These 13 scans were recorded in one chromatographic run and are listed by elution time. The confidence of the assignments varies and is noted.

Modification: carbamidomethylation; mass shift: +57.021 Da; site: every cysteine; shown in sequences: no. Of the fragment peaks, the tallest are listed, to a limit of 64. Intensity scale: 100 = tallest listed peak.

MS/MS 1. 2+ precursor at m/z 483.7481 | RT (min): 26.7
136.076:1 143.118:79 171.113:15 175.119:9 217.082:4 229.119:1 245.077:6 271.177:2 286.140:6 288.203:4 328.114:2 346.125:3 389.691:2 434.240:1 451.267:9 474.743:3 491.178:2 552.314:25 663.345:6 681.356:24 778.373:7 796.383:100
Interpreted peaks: y1 175.119 | y2 288.203 | y3 451.267 | y4 552.314 | y5 681.356 | y6 796.383 | b2 171.113 | b3 286.140 | y2-NH3 271.177 | y3-NH3 434.240 | y5-H2O 663.345 | y6-H2O 778.373 | y6-H2O++ 389.691 | a2 143.118 | prec-H2O++ 474.743 | int DE-CO 217.082 | int ID 229.119 | int DE 245.077 | int DET-H2O 328.114 | int DET 346.125 | imm(Y) 136.076
Candidate: GIDETYLR (99%)

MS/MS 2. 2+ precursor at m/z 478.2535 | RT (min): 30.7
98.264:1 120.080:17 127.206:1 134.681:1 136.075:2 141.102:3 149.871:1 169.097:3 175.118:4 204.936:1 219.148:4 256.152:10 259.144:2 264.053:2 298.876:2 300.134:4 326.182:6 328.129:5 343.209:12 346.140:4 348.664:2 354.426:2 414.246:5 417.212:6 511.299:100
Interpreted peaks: y1 175.118 | y3 343.209 | y4 414.246 | y5 511.299 | y5++ 256.152 | b3 346.140 | y3-NH3 326.182 | b3-H2O 328.129 | int PA-CO 141.102 | int PA 169.097 | imm(F) 120.080
Candidate: (pyro)-QSFVPAPAR (99%)

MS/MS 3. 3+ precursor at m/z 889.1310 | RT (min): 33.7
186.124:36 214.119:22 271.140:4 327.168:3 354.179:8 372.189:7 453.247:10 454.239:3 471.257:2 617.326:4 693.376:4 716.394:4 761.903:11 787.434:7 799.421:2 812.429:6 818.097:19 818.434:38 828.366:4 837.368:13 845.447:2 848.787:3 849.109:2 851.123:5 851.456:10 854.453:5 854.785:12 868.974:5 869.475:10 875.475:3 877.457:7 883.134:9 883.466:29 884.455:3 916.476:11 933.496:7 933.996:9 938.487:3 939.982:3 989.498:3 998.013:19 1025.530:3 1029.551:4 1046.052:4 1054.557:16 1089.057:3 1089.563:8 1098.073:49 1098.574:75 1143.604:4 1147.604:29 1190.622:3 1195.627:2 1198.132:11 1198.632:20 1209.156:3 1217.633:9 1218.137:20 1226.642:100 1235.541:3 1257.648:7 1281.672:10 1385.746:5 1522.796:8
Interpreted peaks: y5 617.326 | y6 716.394 | y7 787.434 | y8 916.476 | y9 1029.551 | y11 1257.648 | y12 1385.746 | y12++ 693.376 | y15++ 868.974 | y16++ 933.496 | y17++ 998.013 | y18++ 1054.557 | y19++ 1098.073 | y20++ 1147.604 | y21++ 1198.132 | y22++ 1226.642 | y22+++ 818.097 | y23+++ 851.123 | b2 214.119 | b3 271.140 | b4 372.189 | b5 471.257 | b11 1143.604 | b14 1522.796 | b14++ 761.903 | b16++ 875.475 | b17++ 939.982 | b20++ 1089.563 | y17-NH3++ 989.498 | y18-NH3++ 1046.052 | y19-H2O++ 1089.057 | y22-H2O++ 1217.633 | y22-NH3++ 1218.137 | b4-H2O 354.179 | b5-H2O 453.247 | a2 186.124 | prec-H2O+++ 883.134 | prec-NH3+++ 883.466 | y22+++ iso1 818.434 | y23+++ iso1 851.456 | y16++ iso1 933.996 | y19++ iso1 1098.574 | y21++ iso1 1198.632
Candidate: NVGTVSLEETIHKNNLEAVEEIAR (99%)

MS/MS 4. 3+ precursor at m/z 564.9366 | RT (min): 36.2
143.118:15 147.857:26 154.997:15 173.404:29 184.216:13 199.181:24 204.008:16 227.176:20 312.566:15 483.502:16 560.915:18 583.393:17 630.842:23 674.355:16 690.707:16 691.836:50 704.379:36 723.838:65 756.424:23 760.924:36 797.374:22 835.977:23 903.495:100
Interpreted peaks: y11++ 723.838 | y12++ 797.374 | y11-CH4SO++ 691.836
Candidate: VFSWM(ox)EWPDRPAR (60%)

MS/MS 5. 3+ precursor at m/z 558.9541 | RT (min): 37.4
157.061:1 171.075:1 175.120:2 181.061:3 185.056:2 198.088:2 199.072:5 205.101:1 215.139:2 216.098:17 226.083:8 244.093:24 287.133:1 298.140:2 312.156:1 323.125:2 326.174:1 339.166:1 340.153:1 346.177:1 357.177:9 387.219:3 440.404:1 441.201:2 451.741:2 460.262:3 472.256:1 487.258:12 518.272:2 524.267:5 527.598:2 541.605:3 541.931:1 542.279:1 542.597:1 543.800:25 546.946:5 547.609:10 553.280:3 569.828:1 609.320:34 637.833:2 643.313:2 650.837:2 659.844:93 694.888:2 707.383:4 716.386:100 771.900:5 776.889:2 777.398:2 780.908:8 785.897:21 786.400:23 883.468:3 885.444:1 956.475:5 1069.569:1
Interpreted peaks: y1 175.120 | y3 460.262 | y6++ 387.219 | y7++ 451.741 | y8++ 487.258 | y9++ 543.800 | y10++ 609.320 | y11++ 659.844 | y12++ 716.386 | y13++ 780.908 | b2 244.093 | b3 357.177 | y2-NH3 287.133 | y5-NH3 643.313 | y7-NH3 885.444 | y8-NH3 956.475 | y9-NH3 1069.569 | y11-H2O++ 650.837 | y12-H2O++ 707.383 | y13-H2O++ 771.900 | b2-H2O 226.083 | b3-H2O 339.166 | b3-NH3 340.153 | b4-NH3 441.201 | a2 216.098 | prec-NH3+++ 553.280 | int LT 215.139
Candidate: NELTMIAEIAERER (99%)

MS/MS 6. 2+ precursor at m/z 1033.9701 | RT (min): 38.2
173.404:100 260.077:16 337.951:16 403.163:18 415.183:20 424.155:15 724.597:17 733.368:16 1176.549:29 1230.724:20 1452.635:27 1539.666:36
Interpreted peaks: y6 733.368 | y10 1176.549 | y12 1452.635 | y13 1539.666 | b4 415.183
Candidate: AIDDLSEFNEAEVEGCLR (90%)

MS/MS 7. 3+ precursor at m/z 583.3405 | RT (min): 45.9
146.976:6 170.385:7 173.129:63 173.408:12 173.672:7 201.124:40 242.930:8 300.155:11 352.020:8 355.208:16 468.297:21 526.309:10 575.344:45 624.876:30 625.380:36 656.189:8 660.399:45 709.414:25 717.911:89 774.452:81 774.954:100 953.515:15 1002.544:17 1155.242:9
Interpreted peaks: y6 709.414 | y6++ 355.208 | y8++ 468.297 | y10++ 575.344 | y11++ 624.876 | y12++ 660.399 | y13++ 717.911 | y14++ 774.452 | b2 201.124 | a2 173.129 | int LDA 300.155 | y11++ iso1 625.380 | y14++ iso1 774.954
Candidate: SLLDAVVDLIPSPRPR (90%)

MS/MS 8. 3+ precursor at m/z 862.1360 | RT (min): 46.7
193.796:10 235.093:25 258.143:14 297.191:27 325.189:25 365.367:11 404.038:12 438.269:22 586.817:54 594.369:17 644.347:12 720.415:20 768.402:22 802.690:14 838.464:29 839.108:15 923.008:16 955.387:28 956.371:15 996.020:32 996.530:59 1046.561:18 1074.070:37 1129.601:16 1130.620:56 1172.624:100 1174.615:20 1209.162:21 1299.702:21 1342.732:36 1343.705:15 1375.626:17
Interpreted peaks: y7 720.415 | y11 1172.624 | y11++ 586.817 | y13 1342.732 | y19++ 996.020 | y21++ 1074.070 | y22++ 1130.620 | y25+++ 838.464 | b4 325.189 | b5 438.269 | b7 594.369 | b12 1129.601 | b14 1299.702 | a4 297.191 | y19++ iso1 996.530
Candidate: APGVLGVFTAESLGLPAFHGFAALNK (90%)

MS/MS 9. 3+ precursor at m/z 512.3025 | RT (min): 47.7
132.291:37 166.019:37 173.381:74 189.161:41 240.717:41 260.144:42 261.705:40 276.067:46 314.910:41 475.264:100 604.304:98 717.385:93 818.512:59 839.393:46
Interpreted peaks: y5 475.264 | y6 604.304 | y7 717.385 | b9 818.512
Candidate: GGPLPAVLLLESGGVR (60%)

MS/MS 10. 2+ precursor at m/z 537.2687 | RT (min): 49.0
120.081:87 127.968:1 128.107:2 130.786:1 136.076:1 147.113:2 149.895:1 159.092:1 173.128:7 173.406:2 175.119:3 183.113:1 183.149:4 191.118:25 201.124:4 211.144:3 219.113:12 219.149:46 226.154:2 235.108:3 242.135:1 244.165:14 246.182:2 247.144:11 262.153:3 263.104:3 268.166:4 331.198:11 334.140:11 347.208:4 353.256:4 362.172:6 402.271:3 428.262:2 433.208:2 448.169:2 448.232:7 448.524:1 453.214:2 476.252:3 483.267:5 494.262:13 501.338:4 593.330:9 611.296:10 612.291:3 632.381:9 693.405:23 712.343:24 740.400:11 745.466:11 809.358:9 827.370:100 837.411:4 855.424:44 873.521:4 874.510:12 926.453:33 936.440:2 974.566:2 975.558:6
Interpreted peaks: y1 147.113 | y2 244.165 | y3 331.198 | y4 494.262 | y5 593.330 | y6 740.400 | y7 855.424 | b2 219.113 | b3 334.140 | y2-H2O 226.154 | y4-H2O 476.252 | y7-H2O 837.411 | a2 191.118 | int DF-CO 235.108 | int DF 263.104 | int ADFV 433.208 | imm(F) 120.081 | imm(Y) 136.076
Candidate: FADFVYSPK (99%)
Looks chimeric with: FVDTYWSR, 2+, precursor 537.26. Ions: y1 175.119 | b2 247.144 | y2 262.153 | b3 362.172 | y3 448.232 | y4 611.296 | y5 712.343 | y6 827.370

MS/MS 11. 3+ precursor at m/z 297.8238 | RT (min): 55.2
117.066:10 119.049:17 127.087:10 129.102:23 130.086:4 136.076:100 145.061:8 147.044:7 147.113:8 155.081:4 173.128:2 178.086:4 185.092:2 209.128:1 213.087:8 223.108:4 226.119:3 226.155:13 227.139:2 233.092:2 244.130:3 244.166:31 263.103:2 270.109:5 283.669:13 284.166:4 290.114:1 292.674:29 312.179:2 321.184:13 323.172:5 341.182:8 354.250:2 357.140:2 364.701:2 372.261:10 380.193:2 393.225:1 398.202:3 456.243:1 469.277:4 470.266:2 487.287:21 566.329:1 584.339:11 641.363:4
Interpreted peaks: y1 147.113 | y2 244.166 | y3 372.261 | y4 487.287 | y5 584.339 | y5++ 292.674 | y6 641.363 | y6++ 321.184 | y7++ 364.701 | y1-H2O 129.102 | y1-NH3 130.086 | y2-H2O 226.155 | y2-NH3 227.139 | y3-H2O 354.250 | y4-H2O 469.277 | y4-NH3 470.266 | y5-H2O 566.329 | y5-H2O++ 283.669 | y6-H2O++ 312.179 | b2-H2O 233.092 | b3-H2O 290.114 | a2 223.108 | int SG-CO 117.066 | int GP-CO 127.087 | int SG 145.061 | int GP 155.081 | int PD-CO 185.092 | int PD 213.087 | int DK 244.130 | int GPD 270.109 | int PDK 341.182 | int SGPD 357.140 | int GPDK 398.202 | imm(Y) 136.076
Candidate: YSGPDKPK (99%)

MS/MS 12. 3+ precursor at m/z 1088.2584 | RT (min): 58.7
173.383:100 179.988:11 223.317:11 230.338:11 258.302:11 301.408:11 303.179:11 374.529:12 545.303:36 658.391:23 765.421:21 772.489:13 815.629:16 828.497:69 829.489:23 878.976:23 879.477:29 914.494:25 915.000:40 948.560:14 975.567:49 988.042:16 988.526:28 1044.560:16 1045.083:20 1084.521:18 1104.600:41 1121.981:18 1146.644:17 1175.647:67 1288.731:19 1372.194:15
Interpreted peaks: y2 303.179 | y4 545.303 | y5 658.391 | y7 828.497 | y8 975.567 | y9 1104.600 | y10 1175.647 | y11 1288.731 | b16++ 878.976 | b17++ 914.494 | b16++ iso1 879.477 | b17++ iso1 915.000
Candidate: LTVVFALSPEKLDDVEAFLAEFGLIELQR (90%)

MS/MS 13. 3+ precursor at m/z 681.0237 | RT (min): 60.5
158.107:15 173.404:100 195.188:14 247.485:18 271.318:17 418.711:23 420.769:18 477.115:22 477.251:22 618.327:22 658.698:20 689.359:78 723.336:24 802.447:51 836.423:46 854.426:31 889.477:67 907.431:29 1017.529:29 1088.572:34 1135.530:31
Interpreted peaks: y5 618.327 | y6 689.359 | y7 802.447 | y8 889.477 | y9 1017.529 | y10 1088.572 | b8 854.426 | b7-H2O 723.336 | b8-H2O 836.423
Candidate: NPELDATLVAQSIADQISR (90%)

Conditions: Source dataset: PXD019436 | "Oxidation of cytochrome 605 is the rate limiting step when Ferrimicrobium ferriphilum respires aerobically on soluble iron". Sample: Ferrimicrobium acidiphilum DSM 19497. Enzyme used for proteolysis: trypsin. Data were collected with HCD fragmentation on Orbitrap Fusion.